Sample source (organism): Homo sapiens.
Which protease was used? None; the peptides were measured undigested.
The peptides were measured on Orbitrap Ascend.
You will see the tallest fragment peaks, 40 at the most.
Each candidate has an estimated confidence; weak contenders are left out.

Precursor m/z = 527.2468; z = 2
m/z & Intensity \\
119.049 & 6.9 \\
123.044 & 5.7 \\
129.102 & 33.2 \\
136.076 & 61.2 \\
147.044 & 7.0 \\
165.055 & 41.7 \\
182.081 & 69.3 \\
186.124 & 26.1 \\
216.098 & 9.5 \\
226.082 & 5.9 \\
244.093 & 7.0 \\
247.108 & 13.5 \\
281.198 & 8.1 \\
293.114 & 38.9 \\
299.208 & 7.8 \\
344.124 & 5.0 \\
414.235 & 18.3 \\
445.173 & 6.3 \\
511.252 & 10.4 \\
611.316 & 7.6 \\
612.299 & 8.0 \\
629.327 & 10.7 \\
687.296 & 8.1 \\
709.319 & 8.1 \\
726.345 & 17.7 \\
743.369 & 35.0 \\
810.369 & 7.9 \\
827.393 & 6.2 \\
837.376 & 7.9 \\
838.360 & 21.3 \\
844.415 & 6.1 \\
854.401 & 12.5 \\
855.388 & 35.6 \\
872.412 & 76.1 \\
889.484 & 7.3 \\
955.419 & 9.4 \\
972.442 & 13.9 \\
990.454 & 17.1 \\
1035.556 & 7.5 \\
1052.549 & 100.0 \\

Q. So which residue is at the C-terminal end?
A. Tyrosine, symbol Y.

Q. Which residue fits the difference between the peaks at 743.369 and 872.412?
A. Spacing 129.043 -> glutamate (E), residue mass 129.043.

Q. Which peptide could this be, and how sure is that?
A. GKLDNTNEY - 0.99

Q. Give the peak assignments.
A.
m/z 872.412: b8
m/z 182.081: y1
m/z 136.076: imm(Y)
m/z 293.114: y2-18
m/z 855.388: b8-17
m/z 743.369: b7
m/z 186.124: b2
m/z 414.235: b4
m/z 726.345: b7-17
m/z 854.401: b8-18
m/z 629.327: b6
m/z 511.252: b5-17
m/z 216.098: internal NT
m/z 281.198: b3-18
m/z 612.299: b6-17
m/z 299.208: b3
m/z 611.316: b6-18
m/z 244.093: internal NE
m/z 844.415: a8
m/z 226.082: internal NE-18

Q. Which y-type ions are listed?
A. y1.

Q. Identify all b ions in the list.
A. b2, b3, b4, b6, b7 and b8.

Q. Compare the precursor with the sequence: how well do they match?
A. The theoretical value, m/z 527.2460, yields a relative error of +1.5 ppm.

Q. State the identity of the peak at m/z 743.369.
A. Identity of m/z 743.369: b7 - the first 7 residues (GKLDNTN), charge 1+.